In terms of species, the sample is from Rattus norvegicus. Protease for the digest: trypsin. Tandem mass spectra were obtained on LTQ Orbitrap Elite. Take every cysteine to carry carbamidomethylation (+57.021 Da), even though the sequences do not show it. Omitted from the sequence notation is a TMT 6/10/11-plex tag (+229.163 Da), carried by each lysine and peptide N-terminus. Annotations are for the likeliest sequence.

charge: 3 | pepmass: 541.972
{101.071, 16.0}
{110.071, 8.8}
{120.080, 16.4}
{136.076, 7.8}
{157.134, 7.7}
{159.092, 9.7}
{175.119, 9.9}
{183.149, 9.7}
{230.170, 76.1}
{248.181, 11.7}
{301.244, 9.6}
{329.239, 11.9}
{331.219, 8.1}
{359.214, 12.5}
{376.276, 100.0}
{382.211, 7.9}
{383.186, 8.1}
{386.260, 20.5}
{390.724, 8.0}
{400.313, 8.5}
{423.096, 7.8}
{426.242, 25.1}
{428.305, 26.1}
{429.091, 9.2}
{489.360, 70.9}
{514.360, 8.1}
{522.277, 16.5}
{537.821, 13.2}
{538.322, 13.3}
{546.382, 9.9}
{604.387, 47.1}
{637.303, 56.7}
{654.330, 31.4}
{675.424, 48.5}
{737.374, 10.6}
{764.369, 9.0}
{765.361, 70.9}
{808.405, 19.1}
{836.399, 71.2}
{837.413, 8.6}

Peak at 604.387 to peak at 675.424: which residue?
Peak-to-peak difference 71.037; matches alanine (A), residue mass 71.037.

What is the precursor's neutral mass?
Evaluating 3 × (m/z − 1.00728) gives 1622.894 Da.

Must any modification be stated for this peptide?
No modification to report.

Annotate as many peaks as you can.
ion	m/z
y1 +K	376.276
y2 +L	489.360
y3 +D	604.387
y4 +A	675.424
b1 +E	359.214
b2 +Y	522.277
b3 +D	637.303
b4 +Q	765.361
b5 +A	836.399
a1	331.219
a5	808.405
imm Q	101.071
imm Y	136.076
whole tag	230.170

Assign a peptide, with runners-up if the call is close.
EYDQALADLK - almost certain, 99%